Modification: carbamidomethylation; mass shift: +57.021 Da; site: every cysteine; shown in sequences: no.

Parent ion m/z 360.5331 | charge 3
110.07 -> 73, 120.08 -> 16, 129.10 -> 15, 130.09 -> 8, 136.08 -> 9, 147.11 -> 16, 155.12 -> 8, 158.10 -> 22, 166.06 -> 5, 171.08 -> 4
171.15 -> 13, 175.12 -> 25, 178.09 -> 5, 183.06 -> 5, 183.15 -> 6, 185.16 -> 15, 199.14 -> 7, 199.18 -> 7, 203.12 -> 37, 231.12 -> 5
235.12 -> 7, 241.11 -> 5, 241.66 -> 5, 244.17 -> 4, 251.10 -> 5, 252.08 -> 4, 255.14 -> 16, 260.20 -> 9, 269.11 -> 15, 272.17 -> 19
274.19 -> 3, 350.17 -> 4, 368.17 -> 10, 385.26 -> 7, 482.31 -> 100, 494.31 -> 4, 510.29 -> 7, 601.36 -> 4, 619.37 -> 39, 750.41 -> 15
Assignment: MVVMHPLPR [99%]
Modifications: none
Monoisotopic mass: 1078.5780 Da
Mass error: -0.5 ppm
Observed mass: 1078.577 Da
Order taken from the database: M1-V2
Annotated peaks:
- 175.12: y1+
- 272.17: y2+
- 385.26: y3+
- 482.31: y4+
- 241.66: y4++
- 619.37: y5+
- 750.41: y6+
- 231.12: b2+
- 255.14: y2-NH3+
- 203.12: a2+
- 171.15: int. VV-CO
- 199.14: int. VV
- 235.12: int. HP
- 241.11: int. MH-CO
- 269.11: int. MH
- 368.17: int. VMH
- 110.07: H immonium

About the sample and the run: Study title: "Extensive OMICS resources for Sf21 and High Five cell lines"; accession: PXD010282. The study covers Spodoptera frugiperda and Trichoplusia ni. Recorded for this sample: strain: Sf21; material: cells; extract: tryptic peptides, high pH reversed-phase prefractionated; method: MaxQuant Andromeda peak list, HCD FTMS. The proteins had been digested by trypsin. Fragment m/z values are singly charged equivalents where a charge could be assigned, and as recorded otherwise.